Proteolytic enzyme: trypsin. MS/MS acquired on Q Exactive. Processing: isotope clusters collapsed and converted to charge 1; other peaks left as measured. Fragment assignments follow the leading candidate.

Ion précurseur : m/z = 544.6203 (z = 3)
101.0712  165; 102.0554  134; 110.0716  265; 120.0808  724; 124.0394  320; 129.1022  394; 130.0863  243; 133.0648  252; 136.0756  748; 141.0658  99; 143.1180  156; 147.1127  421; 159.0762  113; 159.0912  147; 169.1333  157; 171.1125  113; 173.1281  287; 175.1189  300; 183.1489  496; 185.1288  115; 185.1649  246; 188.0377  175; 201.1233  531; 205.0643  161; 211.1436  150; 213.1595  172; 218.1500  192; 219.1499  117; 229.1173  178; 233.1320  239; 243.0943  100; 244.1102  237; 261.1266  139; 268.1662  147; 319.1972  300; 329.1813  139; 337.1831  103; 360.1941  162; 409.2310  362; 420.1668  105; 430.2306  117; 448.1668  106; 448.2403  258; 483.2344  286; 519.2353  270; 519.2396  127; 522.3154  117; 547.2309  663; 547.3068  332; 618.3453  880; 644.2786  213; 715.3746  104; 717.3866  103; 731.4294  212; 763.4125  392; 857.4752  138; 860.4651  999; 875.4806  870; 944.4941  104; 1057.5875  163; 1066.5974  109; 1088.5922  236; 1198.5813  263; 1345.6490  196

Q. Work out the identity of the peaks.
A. 618.35 [y6]; 875.48 [y9]; 547.23 [b5]; 201.12 [y2-NH3]; 147.11 [y1]; 129.10 [y1-H2O]; 547.31 [y5]; 319.20 [y3]; 483.23 [b5-CH4SO]; 448.24 [y4]; 130.09 [y1-NH3]; 731.43 [y7]; 218.15 [y2]; 205.06 [b2]; 268.17 [int. PIG]; 159.09 [Imm-W]; 329.18 [int. GSLA]; 857.48 [y9-H2O]; 102.06 [Imm-E]; 519.24 [a5]; 430.23 [y4-H2O]; 448.17 [b4]; 420.17 [a4]; 141.07 [b2-CH4SO]

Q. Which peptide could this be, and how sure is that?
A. GM(+15.99)GWVPIGSLAVETAK (99%)

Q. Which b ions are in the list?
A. b2, b4 and b5.

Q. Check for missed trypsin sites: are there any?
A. No, none.